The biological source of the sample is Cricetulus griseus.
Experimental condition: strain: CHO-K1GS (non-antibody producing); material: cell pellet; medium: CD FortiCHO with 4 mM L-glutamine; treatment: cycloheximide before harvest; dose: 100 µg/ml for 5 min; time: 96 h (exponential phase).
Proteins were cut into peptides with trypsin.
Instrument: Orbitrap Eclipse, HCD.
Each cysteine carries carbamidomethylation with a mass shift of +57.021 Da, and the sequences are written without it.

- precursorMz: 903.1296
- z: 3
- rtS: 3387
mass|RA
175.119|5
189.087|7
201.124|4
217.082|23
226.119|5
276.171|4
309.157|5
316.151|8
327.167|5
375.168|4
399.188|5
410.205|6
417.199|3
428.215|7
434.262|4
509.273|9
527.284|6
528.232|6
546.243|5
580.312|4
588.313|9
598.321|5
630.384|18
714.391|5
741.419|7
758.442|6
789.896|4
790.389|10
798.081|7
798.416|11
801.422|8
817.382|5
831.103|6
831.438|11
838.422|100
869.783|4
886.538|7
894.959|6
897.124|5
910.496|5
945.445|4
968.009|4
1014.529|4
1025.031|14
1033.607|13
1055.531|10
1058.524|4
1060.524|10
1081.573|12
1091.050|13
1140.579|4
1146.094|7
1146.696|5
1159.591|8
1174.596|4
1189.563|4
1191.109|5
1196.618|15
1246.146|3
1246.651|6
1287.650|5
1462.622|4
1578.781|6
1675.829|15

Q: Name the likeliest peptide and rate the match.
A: {"SEVTEINDSKDDEVIFKQPVSTVK": "99%"}

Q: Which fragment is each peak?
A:
ion	m/z
a2	189.09
b2	217.08
b3	316.15
b4-18	399.19
b4	417.20
y4	434.26
b5-18	528.23
b5	546.24
y6	630.38
y7-17	741.42
y7	758.44
y21^3	798.08
y21^3 isotope	798.42
y22^3	831.10
y22^3 isotope	831.44
y8	886.54
precursor-18^3	897.12
y16^2	910.50
y17^2	968.01
y18^2	1025.03
y9	1033.61
y19^2	1081.57
y20^2	1146.09
y10	1146.70
y21^2	1196.62
y22^2	1246.15
y22^2 isotope	1246.65
b13	1462.62
Probably mixed in: TPQTVAGYTIPPGHQVCVSPTVNQR (3+, m/z 903.13): y1 175.12, b3 327.17, b4 428.22, b5 527.28, b6 598.32, y6 714.39, y7 801.42, y9 1060.52, y10 1159.59, y11 1287.65, y14 1578.78, y15 1675.83